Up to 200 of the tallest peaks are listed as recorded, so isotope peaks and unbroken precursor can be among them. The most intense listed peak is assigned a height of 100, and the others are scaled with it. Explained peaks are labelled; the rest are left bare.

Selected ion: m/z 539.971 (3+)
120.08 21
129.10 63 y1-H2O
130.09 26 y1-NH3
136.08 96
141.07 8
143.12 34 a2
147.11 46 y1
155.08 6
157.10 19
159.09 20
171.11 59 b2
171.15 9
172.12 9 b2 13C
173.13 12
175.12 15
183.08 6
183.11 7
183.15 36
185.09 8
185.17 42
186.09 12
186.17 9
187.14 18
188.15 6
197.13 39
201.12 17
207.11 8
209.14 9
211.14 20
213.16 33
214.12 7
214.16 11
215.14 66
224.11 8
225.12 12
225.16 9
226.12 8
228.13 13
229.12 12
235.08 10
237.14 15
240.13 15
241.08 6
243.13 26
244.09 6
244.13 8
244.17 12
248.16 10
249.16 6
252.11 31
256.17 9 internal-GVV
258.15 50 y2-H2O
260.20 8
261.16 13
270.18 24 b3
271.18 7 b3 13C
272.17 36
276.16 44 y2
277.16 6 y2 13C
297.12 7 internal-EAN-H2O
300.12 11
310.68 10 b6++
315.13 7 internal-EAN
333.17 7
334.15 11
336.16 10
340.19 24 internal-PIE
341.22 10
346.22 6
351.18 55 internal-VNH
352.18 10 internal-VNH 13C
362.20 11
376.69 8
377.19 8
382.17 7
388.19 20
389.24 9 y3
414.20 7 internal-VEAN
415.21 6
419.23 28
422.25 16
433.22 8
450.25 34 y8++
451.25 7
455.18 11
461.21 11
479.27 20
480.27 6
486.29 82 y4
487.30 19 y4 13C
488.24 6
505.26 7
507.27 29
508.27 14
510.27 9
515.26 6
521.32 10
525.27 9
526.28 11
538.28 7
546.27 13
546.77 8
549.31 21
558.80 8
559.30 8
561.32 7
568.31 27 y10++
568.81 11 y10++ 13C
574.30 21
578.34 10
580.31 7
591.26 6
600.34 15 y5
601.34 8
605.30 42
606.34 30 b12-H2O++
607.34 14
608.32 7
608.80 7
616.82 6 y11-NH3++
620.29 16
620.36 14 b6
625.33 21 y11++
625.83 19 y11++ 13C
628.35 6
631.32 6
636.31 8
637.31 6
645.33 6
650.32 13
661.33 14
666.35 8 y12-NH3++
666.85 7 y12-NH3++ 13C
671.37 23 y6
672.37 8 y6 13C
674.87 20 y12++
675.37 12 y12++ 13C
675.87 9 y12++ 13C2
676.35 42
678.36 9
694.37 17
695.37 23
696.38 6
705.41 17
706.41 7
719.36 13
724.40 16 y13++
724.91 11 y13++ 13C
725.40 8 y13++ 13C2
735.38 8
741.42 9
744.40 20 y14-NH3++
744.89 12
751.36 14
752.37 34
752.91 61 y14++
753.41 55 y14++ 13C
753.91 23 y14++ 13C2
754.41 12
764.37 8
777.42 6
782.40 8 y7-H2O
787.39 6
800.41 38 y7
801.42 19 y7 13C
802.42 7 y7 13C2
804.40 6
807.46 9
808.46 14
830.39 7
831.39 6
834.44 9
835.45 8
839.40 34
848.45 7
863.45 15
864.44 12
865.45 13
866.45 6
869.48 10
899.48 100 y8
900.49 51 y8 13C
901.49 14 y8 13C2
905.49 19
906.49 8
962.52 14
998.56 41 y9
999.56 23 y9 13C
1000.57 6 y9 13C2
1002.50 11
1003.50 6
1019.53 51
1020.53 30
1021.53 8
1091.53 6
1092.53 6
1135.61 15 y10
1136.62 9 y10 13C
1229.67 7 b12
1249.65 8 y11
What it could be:
1. LGVVNHVVEANPIEK 0.99
Explained intensity: 42%
Bond coverage: 14 of 14
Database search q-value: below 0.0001
Neutral mass: 1616.891 Da
Stretches of unproven order: none

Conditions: The proteins underwent trypsin digestion. Peptides were fragmented with HCD.